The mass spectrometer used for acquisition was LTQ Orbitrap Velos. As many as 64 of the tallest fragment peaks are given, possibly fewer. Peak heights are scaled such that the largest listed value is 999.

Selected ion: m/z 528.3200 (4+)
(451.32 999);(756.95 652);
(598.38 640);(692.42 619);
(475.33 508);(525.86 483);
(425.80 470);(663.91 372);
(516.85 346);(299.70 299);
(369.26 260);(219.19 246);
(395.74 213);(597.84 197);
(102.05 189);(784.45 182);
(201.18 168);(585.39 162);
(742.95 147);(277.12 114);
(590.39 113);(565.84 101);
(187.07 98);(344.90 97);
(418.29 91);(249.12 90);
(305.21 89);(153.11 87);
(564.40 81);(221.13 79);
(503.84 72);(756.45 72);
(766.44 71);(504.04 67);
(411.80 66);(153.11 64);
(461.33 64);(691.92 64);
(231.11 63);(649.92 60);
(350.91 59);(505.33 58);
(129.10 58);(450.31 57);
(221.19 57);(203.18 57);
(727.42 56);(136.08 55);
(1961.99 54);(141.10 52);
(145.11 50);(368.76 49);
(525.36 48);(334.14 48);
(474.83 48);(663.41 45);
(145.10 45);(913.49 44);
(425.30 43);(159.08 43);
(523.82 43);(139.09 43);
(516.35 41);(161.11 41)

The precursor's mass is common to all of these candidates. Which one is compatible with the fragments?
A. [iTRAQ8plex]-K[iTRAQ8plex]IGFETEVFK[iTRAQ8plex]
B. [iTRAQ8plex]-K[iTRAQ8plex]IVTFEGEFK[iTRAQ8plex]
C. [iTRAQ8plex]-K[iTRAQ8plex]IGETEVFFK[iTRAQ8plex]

B, i.e. [iTRAQ8plex]-K[iTRAQ8plex]IVTFEGEFK[iTRAQ8plex]. Count the b and y ions that match: 6 for A, 13 for B and 6 for C.

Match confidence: high, 99%
Ion assignments: E immonium (102.05) | int EG-CO (159.08) | int EG (187.07) | int TF-CO (221.13) | int TF-H2O (231.11) | int TF (249.12) | int FE (277.12) | y2^2+ (299.70) | whole tag (305.21) | int FEG (334.14) | b1^2+ (369.26) | b2^2+ (425.80) | y1 (451.32) | b3^2+ (475.33) | b4-H2O^2+ (516.85) | precursor-H2O^4+ (523.82) | b4^2+ (525.86) | b5-H2O^2+ (590.39) | y2 (598.38) | b6^2+ (663.91) | b7^2+ (692.42) | y3 (727.42) | b8^2+ (756.95) | y4-H2O (766.44) | y4 (784.45) | y5 (913.49)